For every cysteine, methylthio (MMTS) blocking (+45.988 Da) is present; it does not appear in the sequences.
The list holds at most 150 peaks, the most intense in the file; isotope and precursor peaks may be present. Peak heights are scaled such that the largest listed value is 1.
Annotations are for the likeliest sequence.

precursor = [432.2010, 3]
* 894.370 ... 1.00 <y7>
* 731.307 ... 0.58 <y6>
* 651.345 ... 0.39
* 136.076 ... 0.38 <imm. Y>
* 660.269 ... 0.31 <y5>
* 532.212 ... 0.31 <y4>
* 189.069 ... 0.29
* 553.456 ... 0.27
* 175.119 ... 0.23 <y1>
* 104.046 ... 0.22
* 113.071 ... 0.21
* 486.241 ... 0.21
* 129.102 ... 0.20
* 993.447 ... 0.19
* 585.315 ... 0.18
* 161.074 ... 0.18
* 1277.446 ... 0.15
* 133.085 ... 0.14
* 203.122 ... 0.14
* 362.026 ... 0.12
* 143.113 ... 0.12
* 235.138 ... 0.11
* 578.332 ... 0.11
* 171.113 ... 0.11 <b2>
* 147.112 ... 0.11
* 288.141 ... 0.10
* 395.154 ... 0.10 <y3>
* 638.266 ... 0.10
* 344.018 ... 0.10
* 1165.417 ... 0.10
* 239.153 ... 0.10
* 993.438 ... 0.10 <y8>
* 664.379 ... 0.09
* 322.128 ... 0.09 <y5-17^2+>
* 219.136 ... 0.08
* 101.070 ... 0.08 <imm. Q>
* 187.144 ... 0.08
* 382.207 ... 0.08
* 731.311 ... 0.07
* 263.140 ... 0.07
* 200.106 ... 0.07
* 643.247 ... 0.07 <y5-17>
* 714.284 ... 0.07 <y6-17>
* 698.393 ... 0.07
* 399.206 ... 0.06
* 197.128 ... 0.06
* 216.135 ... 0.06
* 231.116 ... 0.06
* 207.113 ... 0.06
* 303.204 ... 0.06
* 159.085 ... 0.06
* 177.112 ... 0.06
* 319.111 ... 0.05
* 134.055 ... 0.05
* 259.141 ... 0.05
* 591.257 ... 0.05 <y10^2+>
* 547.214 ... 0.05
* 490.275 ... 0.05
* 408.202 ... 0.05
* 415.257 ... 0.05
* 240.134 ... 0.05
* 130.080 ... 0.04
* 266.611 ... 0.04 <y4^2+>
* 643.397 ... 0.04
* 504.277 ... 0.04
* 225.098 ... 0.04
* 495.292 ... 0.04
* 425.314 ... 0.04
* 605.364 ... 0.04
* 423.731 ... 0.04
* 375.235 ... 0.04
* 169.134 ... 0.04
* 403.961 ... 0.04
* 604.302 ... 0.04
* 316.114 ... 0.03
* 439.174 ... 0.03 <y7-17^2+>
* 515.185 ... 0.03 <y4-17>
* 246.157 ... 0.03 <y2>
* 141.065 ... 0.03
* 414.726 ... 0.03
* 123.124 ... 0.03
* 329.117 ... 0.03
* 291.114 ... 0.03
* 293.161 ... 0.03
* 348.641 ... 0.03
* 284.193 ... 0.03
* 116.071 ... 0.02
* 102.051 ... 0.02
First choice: IGMVYAQHCAR
Estimated confidence: very high, 99%
Modifications: only the fixed ones
Chemical formula: C54H87N17O14S3
Error: +2.4 ppm
Intensity explained: 37%
Cleavages seen: 10 of 10
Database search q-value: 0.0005
Protein: Vitellogenin (EOD39_12989, A0A662YPP2)
Observed mass: 1293.581 Da
Residues the ladder does not order: none

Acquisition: The biological source of the sample is Acipenser baerii. Proteins were proteolysed with trypsin. These spectra were measured on Orbitrap Exploris 480.